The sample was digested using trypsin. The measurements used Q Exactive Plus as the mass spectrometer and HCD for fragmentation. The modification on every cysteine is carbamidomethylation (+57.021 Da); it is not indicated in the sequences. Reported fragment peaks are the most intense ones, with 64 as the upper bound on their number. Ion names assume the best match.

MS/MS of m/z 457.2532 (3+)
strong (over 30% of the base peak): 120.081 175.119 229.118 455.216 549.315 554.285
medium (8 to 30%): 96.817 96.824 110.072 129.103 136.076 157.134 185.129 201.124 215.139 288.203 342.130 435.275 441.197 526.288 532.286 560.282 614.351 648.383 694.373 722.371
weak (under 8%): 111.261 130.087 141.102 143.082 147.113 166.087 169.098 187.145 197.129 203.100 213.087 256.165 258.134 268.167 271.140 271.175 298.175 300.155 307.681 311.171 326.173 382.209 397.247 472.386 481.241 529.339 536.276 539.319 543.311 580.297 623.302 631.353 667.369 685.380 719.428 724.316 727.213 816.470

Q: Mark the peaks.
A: 175.119 [y1]; 288.203 [y2]; 435.275 [y3]; 549.315 [y4]; 648.383 [y5]; 719.428 [y6]; 816.470 [y7]; 197.129 [b2]; 441.197 [b4]; 554.285 [b5]; 722.371 [b7]; 271.175 [y2-NH3]; 532.286 [y4-NH3]; 631.353 [y5-NH3]; 536.276 [b5-H2O]; 526.288 [a5]; 694.373 [a7]; 685.380 [precursor 2+]; 141.102 [internal-PA-CO]; 169.098 [internal-PA]; 213.087 [internal-PD]; 268.167 [internal-PAV]; 342.130 [internal-PDE]; 382.209 [internal-PAVN]; 455.216 [internal-PDEL]; 623.302 [internal-PDELPA]; 120.081 [imm F]

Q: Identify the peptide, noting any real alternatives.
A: VPDELPAVNFLR
ID confidence: confident, 99%

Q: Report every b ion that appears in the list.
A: b2, b4, b5 and b7.

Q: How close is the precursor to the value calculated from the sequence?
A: Theoretical m/z 457.2540; mass error -1.7 ppm.